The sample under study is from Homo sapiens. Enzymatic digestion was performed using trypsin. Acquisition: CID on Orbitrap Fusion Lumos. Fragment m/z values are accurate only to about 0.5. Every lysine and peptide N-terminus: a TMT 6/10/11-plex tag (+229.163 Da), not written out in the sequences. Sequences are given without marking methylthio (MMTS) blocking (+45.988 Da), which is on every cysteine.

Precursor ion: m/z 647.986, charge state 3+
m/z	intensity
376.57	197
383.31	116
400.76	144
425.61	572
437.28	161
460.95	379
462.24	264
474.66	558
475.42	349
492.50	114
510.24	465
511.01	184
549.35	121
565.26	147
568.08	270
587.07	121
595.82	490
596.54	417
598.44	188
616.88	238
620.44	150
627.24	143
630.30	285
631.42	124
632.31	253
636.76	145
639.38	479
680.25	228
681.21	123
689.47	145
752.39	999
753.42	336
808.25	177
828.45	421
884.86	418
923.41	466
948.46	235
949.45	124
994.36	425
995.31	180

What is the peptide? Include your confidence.
1) YVM[Oxidation]LPVADQDQCIR (near certain, 99%)

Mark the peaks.
437.28 [y3], 565.26 [y4], 680.25 [y5], 808.25 [y6], 923.41 [y7], 462.24 [y7++], 994.36 [y8], 595.82 [y10++], 639.38 [b3], 752.39 [b4], 948.46 [b6], 510.24 [b7++], 568.08 [b8++], 632.31 [b9++], 689.47 [b10++], 884.86 [b13++], 681.21 [y5 isotope], 949.45 [b6 isotope], 995.31 [y8 isotope]

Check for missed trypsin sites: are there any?
No.

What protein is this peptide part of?
Haptoglobin (HP, P00738), residues 298 to 311.

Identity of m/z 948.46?
You are looking at b6 at m/z 948.46, which corresponds to the first 6 residues (YVMLPV), charge 1+.

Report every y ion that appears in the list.
y3, y4, y5, y6, y7, y8 and y10.